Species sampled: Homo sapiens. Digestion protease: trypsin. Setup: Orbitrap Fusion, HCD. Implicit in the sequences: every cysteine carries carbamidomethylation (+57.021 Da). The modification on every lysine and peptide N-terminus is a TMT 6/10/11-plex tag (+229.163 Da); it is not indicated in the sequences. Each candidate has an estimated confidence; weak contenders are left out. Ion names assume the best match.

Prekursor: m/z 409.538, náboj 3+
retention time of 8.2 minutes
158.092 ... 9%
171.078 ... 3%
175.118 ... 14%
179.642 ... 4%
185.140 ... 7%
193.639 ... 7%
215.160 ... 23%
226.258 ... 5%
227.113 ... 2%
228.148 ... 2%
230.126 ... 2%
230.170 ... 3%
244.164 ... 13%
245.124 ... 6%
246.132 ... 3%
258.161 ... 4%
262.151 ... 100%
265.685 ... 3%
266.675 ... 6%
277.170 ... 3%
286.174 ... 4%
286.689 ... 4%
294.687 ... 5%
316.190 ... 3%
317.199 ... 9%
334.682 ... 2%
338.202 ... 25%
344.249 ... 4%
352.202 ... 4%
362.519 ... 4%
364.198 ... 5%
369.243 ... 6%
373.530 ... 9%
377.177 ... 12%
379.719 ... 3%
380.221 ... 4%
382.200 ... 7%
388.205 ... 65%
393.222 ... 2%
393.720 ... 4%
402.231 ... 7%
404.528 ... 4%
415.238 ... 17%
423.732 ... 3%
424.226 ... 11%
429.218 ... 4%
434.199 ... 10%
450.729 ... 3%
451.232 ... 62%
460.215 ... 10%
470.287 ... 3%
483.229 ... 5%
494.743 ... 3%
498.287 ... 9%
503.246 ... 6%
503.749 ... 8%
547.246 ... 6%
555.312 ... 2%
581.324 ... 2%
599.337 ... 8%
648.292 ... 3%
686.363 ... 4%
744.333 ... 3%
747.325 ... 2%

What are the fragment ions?
y1 +R	175.12
y2 +S	262.15
y3 +D	377.18
b1++ +R	193.64
b2++ +E	258.16
b4++ +TS	352.20
b6++ +M(ox)D	483.23
y1-NH3	158.09
y2-NH3	245.12
y4-CH4SO	460.22
y5-CH4SO	547.25
y6-CH4SO	648.29
b2-NH3	498.29
b3-NH3	599.34
b4-NH3	686.36
parent-CH4SO+++	388.21
whole tag	230.17

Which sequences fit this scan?
RETSM(ox)DSR
Probability: 99%

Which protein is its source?
PC4 and SFRS1-interacting protein (PSIP1, O75475), residues 344 to 351.

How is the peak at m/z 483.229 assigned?
m/z 483.229 is labelled b6++, which refers to the first 6 residues (RETSMD), charge 2+.

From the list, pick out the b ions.
b1, b2, b4 and b6.